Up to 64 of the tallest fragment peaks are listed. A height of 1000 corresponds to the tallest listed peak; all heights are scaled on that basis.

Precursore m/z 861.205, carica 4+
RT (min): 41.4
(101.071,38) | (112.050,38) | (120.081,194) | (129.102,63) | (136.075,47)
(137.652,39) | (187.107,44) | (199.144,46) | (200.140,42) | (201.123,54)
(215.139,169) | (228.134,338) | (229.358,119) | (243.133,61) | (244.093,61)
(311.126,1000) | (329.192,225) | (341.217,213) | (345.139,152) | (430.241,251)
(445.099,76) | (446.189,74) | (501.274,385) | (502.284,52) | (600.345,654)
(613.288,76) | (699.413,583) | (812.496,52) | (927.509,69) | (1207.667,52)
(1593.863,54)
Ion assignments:
m/z 329.192: y3 +PGR
m/z 430.241: y4 +T
m/z 501.274: y5 +A
m/z 600.345: y6 +V
m/z 699.413: y7 +V
m/z 812.496: y8 +I
m/z 228.134: b2 +LN
m/z 341.217: b3 +I
m/z 200.140: a2
m/z 199.144: int(VV)
m/z 215.139: int(TI)
m/z 244.093: int(QD)
m/z 345.139: int(TQD)
m/z 446.189: int(TTQD)
m/z 101.071: imm(Q)
m/z 120.081: imm(F)
m/z 136.075: imm(Y)
Top hit: LNIFTITGGVQYQEHADILATTQDIVVATPGR (0.90)
Source protein: ATP-dependent RNA helicase SrmB (srmB, Q9KU63)
Residues: 104-135

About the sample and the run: Species of origin: Vibrio cholerae O1 biovar El Tor str. N16961. Co-immunoprecipitation proteomics to identify proteins binding the small protein VcdP in Vibrio cholerae. Wild-type cells carrying an empty vector control or a SPA-tagged VcdP over-expression plasmid were pulled down with anti-FLAG antibody, in three replicates each. Recorded for this sample: material: cell lysate immunoprecipitate; genotype: wild type with empty vector control; treatment: anti-FLAG pull-down; medium: LB; time: mid-log phase. Enzymatic digestion was performed using trypsin. Fragmentation was carried out by HCD, with Q Exactive Plus as the instrument.